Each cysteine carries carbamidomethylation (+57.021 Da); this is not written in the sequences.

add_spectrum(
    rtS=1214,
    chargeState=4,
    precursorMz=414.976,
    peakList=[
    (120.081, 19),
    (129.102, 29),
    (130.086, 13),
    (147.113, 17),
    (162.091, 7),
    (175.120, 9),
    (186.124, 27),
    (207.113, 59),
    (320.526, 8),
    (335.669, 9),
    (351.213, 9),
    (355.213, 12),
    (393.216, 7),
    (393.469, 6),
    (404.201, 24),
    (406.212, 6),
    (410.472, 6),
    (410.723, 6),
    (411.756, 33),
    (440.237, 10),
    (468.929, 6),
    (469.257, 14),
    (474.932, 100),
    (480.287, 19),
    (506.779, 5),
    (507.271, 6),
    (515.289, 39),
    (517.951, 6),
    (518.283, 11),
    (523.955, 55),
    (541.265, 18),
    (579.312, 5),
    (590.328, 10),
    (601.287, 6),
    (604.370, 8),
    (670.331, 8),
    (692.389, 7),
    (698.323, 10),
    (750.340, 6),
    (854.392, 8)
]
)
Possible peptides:
- SFSRGYHLIRHQR (99%)
Chemical formula: C73H113N27O18; Calculated monoisotopic mass: 1655.8757 Da; Intensity explained: 59%; Protein match: Zinc finger protein 202 (ZNF202, O95125); Position in protein: 629-641; Neutral mass: 1655.875 Da; Order not shown by the fragments: S3-R4, G5-Y6, I9-R10, H11-Q12
What each peak is: imm F (120.081), y1 (175.120), a2 (207.113), y7³⁺ (320.526), y5²⁺ (355.213), y12⁴⁺ (393.216), y12⁴⁺+i (393.469), prec-H2O⁴⁺ (410.472), prec-NH3⁴⁺ (410.723), y6²⁺ (411.756), y3 (440.237), y11³⁺ (474.932), y7²⁺ (480.287), y12³⁺ (523.955), y4-NH3 (579.312), y9²⁺ (590.328), a6 (670.331), y5-NH3 (692.389), b6 (698.323)

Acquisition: In terms of species, the sample is from Homo sapiens. Experimental condition: strain: U2OS; treatment: hydroxyurea; time: 24 h; extract: His10-SUMO-2 conjugate purification (denaturing). Digestion enzyme: trypsin. Frag. method: HCD.